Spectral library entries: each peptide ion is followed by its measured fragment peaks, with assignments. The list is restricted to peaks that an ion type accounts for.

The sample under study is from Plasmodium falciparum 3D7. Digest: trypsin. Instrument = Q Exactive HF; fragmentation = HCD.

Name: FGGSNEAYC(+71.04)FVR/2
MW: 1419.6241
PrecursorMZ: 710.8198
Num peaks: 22
120.08 100 Imm-F
136.08 17 Imm-Y
158.09 5 y1-NH3
175.12 36 y1
177.10 14 a2
202.08 7 int. SN
205.10 20 b2
244.09 5 int. NE
262.12 10 b3
274.19 6 y2
404.23 5 y3-NH3
421.26 7 y3
595.30 18 y4
758.36 28 y5
829.40 32 y6
940.43 5 y7-H2O
958.45 14 y7
1072.48 10 y8
1159.51 4 y9
1216.53 5 y10
1273.56 8 y11
1274.56 9 y11 isotope
Confidence: strong, 90%